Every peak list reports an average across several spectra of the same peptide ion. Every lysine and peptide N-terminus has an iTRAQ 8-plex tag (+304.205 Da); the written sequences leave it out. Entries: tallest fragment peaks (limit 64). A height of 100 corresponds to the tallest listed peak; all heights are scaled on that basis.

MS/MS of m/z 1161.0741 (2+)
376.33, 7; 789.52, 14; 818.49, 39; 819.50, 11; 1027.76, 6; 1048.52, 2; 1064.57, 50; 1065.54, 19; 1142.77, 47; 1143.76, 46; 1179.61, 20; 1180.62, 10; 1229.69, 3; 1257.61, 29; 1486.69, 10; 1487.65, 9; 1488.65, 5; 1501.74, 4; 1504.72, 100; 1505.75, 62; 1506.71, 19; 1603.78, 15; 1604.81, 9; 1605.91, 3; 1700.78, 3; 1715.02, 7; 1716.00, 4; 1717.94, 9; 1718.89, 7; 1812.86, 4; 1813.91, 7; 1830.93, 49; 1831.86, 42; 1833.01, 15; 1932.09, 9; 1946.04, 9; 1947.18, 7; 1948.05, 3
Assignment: ADLNVPLDDNQ[Deamidated]TITDDTR [0.70]; ADLNVPLDDN[Deamidated]QTITDDTR [0.25]
The site of the modification is ambiguous.
Protein: Phosphoglycerate kinase 1, chloroplastic (PGK1, Q9LD57)
Location: 99-116
Peak annotations (top candidate): b1 = 376.33, a5 = 789.52, b7 = 1027.76, y9 = 1064.57, y9 M+1 = 1065.54, b8 = 1142.77, y10 = 1179.61, y10 M+1 = 1180.62, a9 = 1229.69, b9 = 1257.61, y13-18 = 1486.69, y13-18 M+1 = 1487.65, y13 = 1504.72, y13 M+1 = 1505.75, y14 = 1603.78, y14 M+1 = 1604.81, y15-17 = 1700.78, b13 = 1715.02, b13 M+1 = 1716.00, y15 = 1717.94, y15 M+1 = 1718.89, y16-18 = 1812.86, y16-17 = 1813.91, y16 = 1830.93, y16 M+1 = 1831.86, y17 = 1946.04, y17 M+1 = 1947.18

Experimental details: Sample source (organism): Arabidopsis thaliana. Fragmented using CID. Fragments were measured at unit resolution, so match them within 0.5 m/z.